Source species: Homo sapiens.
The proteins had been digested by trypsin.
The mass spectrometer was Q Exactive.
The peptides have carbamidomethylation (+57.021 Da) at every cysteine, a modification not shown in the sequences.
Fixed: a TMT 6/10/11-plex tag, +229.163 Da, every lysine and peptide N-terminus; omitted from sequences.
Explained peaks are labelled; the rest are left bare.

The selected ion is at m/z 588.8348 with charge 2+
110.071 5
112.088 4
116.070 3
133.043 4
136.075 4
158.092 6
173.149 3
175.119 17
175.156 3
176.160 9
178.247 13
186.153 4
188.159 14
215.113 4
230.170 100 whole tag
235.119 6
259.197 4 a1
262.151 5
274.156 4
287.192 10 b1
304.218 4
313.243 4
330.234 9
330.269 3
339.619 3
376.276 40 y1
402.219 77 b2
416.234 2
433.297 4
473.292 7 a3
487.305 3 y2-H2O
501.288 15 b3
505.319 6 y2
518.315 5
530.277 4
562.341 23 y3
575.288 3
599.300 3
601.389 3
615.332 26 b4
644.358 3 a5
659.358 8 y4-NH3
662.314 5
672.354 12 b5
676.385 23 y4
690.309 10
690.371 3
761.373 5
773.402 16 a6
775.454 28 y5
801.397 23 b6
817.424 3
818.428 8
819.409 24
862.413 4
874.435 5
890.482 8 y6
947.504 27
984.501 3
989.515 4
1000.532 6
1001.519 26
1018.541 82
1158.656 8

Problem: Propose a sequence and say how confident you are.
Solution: GDVNGEK (prob. 99%)

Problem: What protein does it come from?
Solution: Epididymal secretory glutathione peroxidase (GPX5, O75715), residues 138 to 144; it is shared, with other genes numbering 2.

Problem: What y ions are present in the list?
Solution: y1, y2, y3, y4, y5 and y6.

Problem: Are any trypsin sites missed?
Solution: None.

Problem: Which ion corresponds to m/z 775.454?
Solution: The ion y5 accounts for m/z 775.454: the last 5 residues (VNGEK), charge 1+.